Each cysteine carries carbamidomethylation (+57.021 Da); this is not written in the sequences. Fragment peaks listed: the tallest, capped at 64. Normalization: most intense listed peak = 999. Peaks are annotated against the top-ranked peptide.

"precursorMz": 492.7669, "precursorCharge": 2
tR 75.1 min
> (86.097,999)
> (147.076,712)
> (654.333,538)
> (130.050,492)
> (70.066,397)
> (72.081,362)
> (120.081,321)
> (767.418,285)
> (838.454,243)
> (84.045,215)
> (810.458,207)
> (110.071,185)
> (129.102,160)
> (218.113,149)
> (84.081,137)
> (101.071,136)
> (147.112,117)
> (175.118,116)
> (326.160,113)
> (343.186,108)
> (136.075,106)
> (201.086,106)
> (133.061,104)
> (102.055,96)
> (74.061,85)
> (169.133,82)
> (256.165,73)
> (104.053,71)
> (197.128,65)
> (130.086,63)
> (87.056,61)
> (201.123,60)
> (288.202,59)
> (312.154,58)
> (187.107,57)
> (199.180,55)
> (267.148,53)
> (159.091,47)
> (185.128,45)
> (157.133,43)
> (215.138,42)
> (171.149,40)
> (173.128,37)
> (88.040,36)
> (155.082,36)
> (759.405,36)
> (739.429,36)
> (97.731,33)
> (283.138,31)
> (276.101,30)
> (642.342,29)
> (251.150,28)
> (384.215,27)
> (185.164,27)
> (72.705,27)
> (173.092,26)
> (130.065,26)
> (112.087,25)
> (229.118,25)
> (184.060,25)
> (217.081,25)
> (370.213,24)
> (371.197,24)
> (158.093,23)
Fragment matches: 147.076: y1 +Q | 218.113: y2 +A | 642.342: y6 | 343.186: b2 +WR | 654.333: b5 +PVD | 767.418: b6 +L | 384.215: b6^2+ | 838.454: b7 +A | 130.050: y1-NH3 | 201.086: y2-NH3 | 326.160: b2-NH3 | 810.458: a7 | 157.133: internal LA-CO | 169.133: internal PV-CO | 185.128: internal LA | 197.128: internal PV | 201.123: internal DL-CO | 229.118: internal DL | 312.154: internal PVD | 70.066: imm. P | 72.081: imm. V | 84.045: imm. Q-NH3 | 86.097: imm. L/I | 88.040: imm. D | 101.071: imm. Q | 112.087: imm. R-NH3 | 159.091: imm. W
Proposed sequence: WRPVDLAQ (confidence 85%)
Formula: C45H69N13O12; Backbone bonds with an ion: 4 of 7; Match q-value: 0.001; Neutral mass: 983.519 Da; Residues whose order the peaks leave open: W1-R2, P3-D5

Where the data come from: The specimen is from Mus musculus. Sample details: material: whole brain; genotype: wild type (Grb2 fl/fl control). The proteins were cleaved with trypsin. Acquisition details: instrument Q Exactive Plus, fragmentation HCD.